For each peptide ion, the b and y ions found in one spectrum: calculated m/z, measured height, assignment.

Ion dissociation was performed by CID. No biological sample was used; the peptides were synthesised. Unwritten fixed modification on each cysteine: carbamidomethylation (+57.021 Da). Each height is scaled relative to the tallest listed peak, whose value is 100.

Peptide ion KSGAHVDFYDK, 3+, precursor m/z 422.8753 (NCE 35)
137.081[1] [b3++]
147.113[4] [y1]
216.134[1] [b2]
241.130[4] [b5++]
262.140[1] [y2]
273.156[1] [b3]
286.639[1] [y4++]
290.664[3] [b6++]
344.153[1] [y5++]
344.193[1] [b4]
348.177[3] [b7++]
393.687[8] [y6++]
425.203[1] [y3]
462.217[4] [y7++]
481.252[9] [b5]
497.735[1] [y8++]
503.243[2] [b9++]
526.246[10] [y9++]
560.757[12] [b10++]
569.762[100] [y10++]
572.271[10] [y4]
580.320[1] [b6]
687.298[17] [y5]
695.347[1] [b7]
786.367[8] [y6]
842.416[1] [b8]
923.426[1] [y7]
994.463[1] [y8]
1005.479[1] [b9]

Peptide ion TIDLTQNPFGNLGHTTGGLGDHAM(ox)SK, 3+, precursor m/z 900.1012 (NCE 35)
295.142[1] [y5++]
330.166[10] [b3]
381.166[1] [y7++]
381.180[1] [y3]
443.250[3] [b4]
452.217[1] [y4]
466.219[2] [y9++]
544.298[4] [b5]
545.253[3] [y11++]
589.276[9] [y5]
595.777[3] [y12++]
664.307[4] [y13++]
672.356[5] [b6]
692.817[9] [y14++]
704.303[5] [y6]
749.359[4] [y15++]
761.325[8] [y7]
786.399[13] [b7]
805.402[9] [b15++]
806.381[14] [y16++]
834.892[11] [y17++]
855.926[24] [b16++]
874.409[4] [y8]
883.452[24] [b8]
884.437[6] [b17++]
931.430[4] [y9]
956.952[100] [y19++]
969.489[2] [b19++]
988.452[8] [y10]
1013.974[67] [y20++]
1030.520[3] [b9]
1055.514[6] [b21++]
1078.003[29] [y21++]
1087.542[1] [b10]
1089.499[4] [y11]
1128.527[67] [y22++]
1159.562[3] [b23++]
1185.069[16] [y23++]
1190.547[3] [y12]
1201.585[2] [b11]
1233.079[2] [b24++]
1242.582[80] [y24++]
1276.595[1] [b25++]
1314.669[3] [b12]
1327.606[2] [y13]
1371.690[1] [b13]
1384.627[1] [y14]
1497.711[1] [y15]
1508.749[1] [b14]
1609.797[1] [b15]
1611.754[1] [y16]
1668.776[1] [y17]
1710.845[1] [b16]
1815.844[1] [y18]
1824.887[1] [b18]

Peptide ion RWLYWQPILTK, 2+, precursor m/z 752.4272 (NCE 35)
248.160[9] [y2]
286.194[1] [y5++]
343.188[3] [b2]
350.224[1] [y6++]
361.245[15] [y3]
403.211[4] [b5++]
443.263[1] [y7++]
456.272[5] [b3]
467.240[5] [b6++]
474.329[1] [y4]
515.767[12] [b7++]
571.381[36] [y5]
572.309[13] [b8++]
581.337[1] [y9++]
619.335[16] [b4]
628.851[4] [b9++]
674.377[1] [y10++]
679.374[6] [b10++]
699.440[2] [y6]
805.414[17] [b5]
885.519[4] [y7]
933.473[100] [b6]
1030.526[2] [b7]
1048.583[4] [y8]
1143.610[43] [b8]
1161.667[2] [y9]
1256.694[43] [b9]
1347.746[6] [y10]
1357.742[14] [b10]

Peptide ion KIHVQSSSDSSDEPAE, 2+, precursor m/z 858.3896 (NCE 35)
316.150[29] [y3]
379.245[2] [b3]
434.238[1] [b8++]
445.193[5] [y4]
478.314[7] [b4]
535.267[1] [b10++]
560.220[1] [y5]
606.372[8] [b5]
636.297[11] [b12++]
647.252[3] [y6]
693.404[6] [b6]
700.818[17] [b13++]
734.284[11] [y7]
749.344[15] [b14++]
780.436[4] [b7]
784.863[100] [b15++]
794.342[4] [y15++]
849.311[34] [y8]
867.468[1] [b8]
936.343[3] [y9]
982.495[22] [b9]
1023.375[4] [y10]
1069.527[6] [b10]
1110.407[8] [y11]
1156.559[7] [b11]
1238.465[9] [y12]
1271.586[25] [b12]
1337.534[5] [y13]
1400.629[95] [b13]
1474.593[4] [y14]
1497.682[1] [b14]
1568.719[1] [b15]
1587.677[1] [y15]

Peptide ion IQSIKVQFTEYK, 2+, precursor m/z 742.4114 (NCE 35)
242.150[20] [b2]
310.176[42] [y2]
329.182[21] [b3]
335.218[1] [b6++]
399.248[1] [b7++]
408.200[1] [y6++]
439.219[10] [y3]
442.266[8] [b4]
472.782[1] [b8++]
521.782[11] [y8++]
523.306[3] [b9++]
540.266[18] [y4]
570.361[7] [b5]
578.324[8] [y9++]
587.827[5] [b10++]
621.840[43] [y10++]
669.359[30] [b11++]
669.429[30] [b6]
685.869[33] [y11++]
687.335[32] [y5]
797.488[18] [b7]
815.393[43] [y6]
914.462[83] [y7]
944.556[10] [b8]
1042.557[91] [y8]
1045.604[9] [b9]
1155.641[25] [y9]
1174.647[44] [b10]
1242.673[100] [y10]
1337.710[13] [b11]
1370.731[1] [y11]

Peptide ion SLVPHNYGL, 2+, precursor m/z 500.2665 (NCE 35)
189.123[2] [y2]
201.123[36] [b2]
300.192[27] [b3]
302.148[1] [y5++]
324.677[1] [b6++]
350.674[1] [y6++]
352.187[2] [y3]
397.245[1] [b4]
400.208[22] [y7++]
434.719[10] [b8++]
456.751[1] [y8++]
466.230[1] [y4]
534.303[1] [b5]
603.289[1] [y5]
648.346[1] [b6]
700.341[100] [y6]
799.410[42] [y7]
811.410[5] [b7]
868.431[5] [b8]
912.494[1] [y8]

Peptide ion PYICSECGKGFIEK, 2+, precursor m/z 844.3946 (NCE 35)
261.123[21] [b2]
276.155[8] [y2]
374.207[16] [b3]
389.239[12] [y3]
469.742[1] [y8++]
534.238[14] [b4]
534.263[14] [y9++]
536.308[7] [y4]
548.234[1] [b9++]
577.779[4] [y10++]
593.329[43] [y5]
621.270[4] [b5]
650.278[6] [b11++]
657.794[22] [y11++]
706.820[5] [b12++]
714.336[100] [y12++]
721.424[8] [y6]
750.313[17] [b6]
771.342[16] [b13++]
778.446[23] [y7]
795.868[36] [y13++]
910.343[13] [b7]
938.476[39] [y8]
967.365[5] [b8]
1067.519[22] [y9]
1095.460[29] [b9]
1152.481[12] [b10]
1154.551[59] [y10]
1299.550[25] [b11]
1314.582[69] [y11]
1412.634[37] [b12]
1427.666[24] [y12]
1541.676[15] [b13]
1590.729[2] [y13]

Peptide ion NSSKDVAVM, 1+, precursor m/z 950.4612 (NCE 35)
289.114[1] [b3]
320.164[1] [y3]
417.209[2] [b4]
419.232[1] [y4]
532.236[7] [b5]
534.259[1] [y5]
631.305[28] [b6]
662.354[3] [y6]
702.342[30] [b7]
749.386[4] [y7]
801.410[100] [b8]
836.418[1] [y8]

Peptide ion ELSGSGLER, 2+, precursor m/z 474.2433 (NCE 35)
175.119[33] [y1]
243.134[19] [b2]
281.153[1] [y5++]
304.162[66] [y2]
330.166[4] [b3]
353.180[100] [y7++]
387.187[3] [b4]
417.246[19] [y3]
474.219[1] [b5]
474.267[1] [y4]
531.241[4] [b6]
561.299[34] [y5]
618.321[46] [y6]
644.325[2] [b7]
705.353[73] [y7]
773.368[2] [b8]
818.437[1] [y8]

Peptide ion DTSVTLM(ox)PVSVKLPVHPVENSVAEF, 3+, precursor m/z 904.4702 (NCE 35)
295.129[3] [y2]
304.114[1] [b3]
366.166[4] [y3]
403.182[3] [b4]
465.234[2] [y4]
504.230[3] [b5]
552.266[1] [y5]
614.304[2] [y11++]
617.314[6] [b6]
662.830[2] [y12++]
666.309[2] [y6]
694.379[4] [b13++]
719.372[2] [y13++]
742.905[3] [b14++]
783.420[12] [y14++]
792.439[5] [b15++]
795.352[5] [y7]
832.954[12] [y15++]
860.969[8] [b16++]
861.402[4] [b8]
876.470[26] [y16++]
894.420[2] [y8]
909.495[1] [b17++]
959.029[6] [b18++]
960.471[5] [b9]
974.531[51] [y18++]
991.473[5] [y9]
1023.551[6] [b19++]
1048.048[24] [y19++]
1080.572[4] [b20++]
1104.590[29] [y20++]
1124.088[9] [b21++]
1128.532[6] [y10]
1146.571[10] [b11]
1155.114[46] [y21++]
1173.622[74] [b22++]
1204.648[16] [y22++]
1209.141[100] [b23++]
1227.600[2] [y11]
1248.164[16] [y23++]
1273.662[52] [b24++]
1274.666[14] [b12]
1298.688[1] [y24++]
1324.653[3] [y12]
1387.750[1] [b13]
1437.737[1] [y13]
1484.803[2] [b14]
1565.832[1] [y14]
1583.871[1] [b15]
1664.901[1] [y15]
1720.930[1] [b16]
1948.054[1] [y18]

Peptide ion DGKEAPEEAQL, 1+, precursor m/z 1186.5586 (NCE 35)
430.193[1] [b4]
460.240[2] [y4]
501.230[10] [b5]
589.283[1] [y5]
598.283[2] [b6]
686.336[100] [y6]
727.326[16] [b7]
757.373[35] [y7]
856.368[48] [b8]
886.415[5] [y8]
927.405[51] [b9]
1014.510[13] [y9]
1055.464[73] [b10]
1071.532[99] [y10]

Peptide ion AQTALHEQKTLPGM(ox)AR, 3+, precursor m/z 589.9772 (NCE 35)
175.119[1] [y1]
197.099[1] [y3++]
200.103[6] [b2]
246.156[3] [y2]
274.136[7] [y5++]
301.151[3] [b3]
330.679[2] [y6++]
372.188[3] [b4]
376.190[1] [b7++]
381.202[1] [y7++]
393.191[1] [y3]
440.220[1] [b8++]
445.250[3] [y8++]
450.213[3] [y4]
485.272[2] [b5]
504.267[11] [b9++]
509.279[9] [y9++]
547.266[96] [y5]
554.791[23] [b10++]
573.800[7] [y10++]
611.333[48] [b11++]
622.331[4] [b6]
642.330[17] [y11++]
659.859[1] [b12++]
660.350[11] [y6]
688.370[1] [b13++]
698.872[13] [y12++]
734.390[26] [y13++]
751.373[8] [b7]
761.397[16] [y7]
761.888[16] [b14++]
784.914[100] [y14++]
797.406[1] [b15++]
879.432[9] [b8]
889.492[2] [y8]
1007.527[4] [b9]
1017.551[1] [y9]
1108.575[1] [b10]
1146.594[1] [y10]
1221.659[1] [b11]
1375.733[1] [b13]

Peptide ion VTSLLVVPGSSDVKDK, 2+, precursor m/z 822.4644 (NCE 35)
262.140[1] [y2]
288.155[1] [b3]
390.235[2] [y3]
401.239[2] [b4]
466.738[1] [y9++]
489.303[3] [y4]
514.324[8] [b5]
516.272[1] [y10++]
565.806[1] [y11++]
604.330[1] [y5]
613.392[17] [b6]
622.348[1] [y12++]
678.890[3] [y13++]
691.362[2] [y6]
712.460[11] [b7]
722.406[6] [y14++]
749.412[1] [b15++]
778.394[2] [y7]
809.513[1] [b8]
835.416[3] [y8]
866.535[1] [b9]
932.468[100] [y9]
953.567[1] [b10]
1031.537[41] [y10]
1040.599[1] [b11]
1130.605[26] [y11]
1155.626[1] [b12]
1243.689[7] [y12]
1254.694[1] [b13]
1356.773[1] [y13]
1382.789[1] [b14]
1443.805[1] [y14]
1497.816[3] [b15]
1544.853[1] [y15]

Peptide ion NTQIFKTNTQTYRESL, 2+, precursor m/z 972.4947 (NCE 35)
344.156[14] [b3]
348.177[1] [y3]
457.241[20] [b4]
474.251[3] [b8++]
499.251[1] [y8++]
504.278[13] [y4]
556.273[1] [y9++]
604.309[9] [b5]
639.328[1] [b11++]
667.341[19] [y5]
670.844[6] [y11++]
732.404[3] [b6]
744.378[15] [y12++]
768.389[31] [y6]
798.910[16] [b13++]
800.920[9] [y13++]
833.452[20] [b7]
863.431[32] [b14++]
864.949[18] [y14++]
896.447[18] [y7]
906.947[38] [b15++]
915.473[33] [y15++]
947.495[13] [b8]
997.495[21] [y8]
1048.542[3] [b9]
1111.538[44] [y9]
1176.601[7] [b10]
1212.585[100] [y10]
1277.648[3] [b11]
1340.680[49] [y11]
1440.712[3] [b12]
1487.749[62] [y12]
1596.813[1] [b13]
1600.833[14] [y13]
1725.855[1] [b14]
1728.891[1] [y14]